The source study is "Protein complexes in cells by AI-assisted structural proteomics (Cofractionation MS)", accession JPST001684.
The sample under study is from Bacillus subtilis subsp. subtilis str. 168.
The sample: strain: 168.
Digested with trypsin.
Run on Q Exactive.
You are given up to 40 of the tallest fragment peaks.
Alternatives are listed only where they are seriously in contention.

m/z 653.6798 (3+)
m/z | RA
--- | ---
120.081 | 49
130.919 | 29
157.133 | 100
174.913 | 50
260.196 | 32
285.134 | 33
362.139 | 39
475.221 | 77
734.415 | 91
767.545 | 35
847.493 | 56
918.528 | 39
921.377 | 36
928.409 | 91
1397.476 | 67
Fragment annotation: 120.081 is imm F, 260.196 is y2, 285.134 is b2, 362.139 is int(SE(+14.02)M), 475.221 is int(LSE(+14.02)M), 734.415 is y6, 847.493 is y7, 918.528 is y8, 928.409 is b8
Best candidate: FHETLNEGLAILSE(+14.02)MIK
Estimated confidence: speculative, 35%
Also possible: something unlisted [fair, 65%]
Precursor neutral mass: 1958.018 Da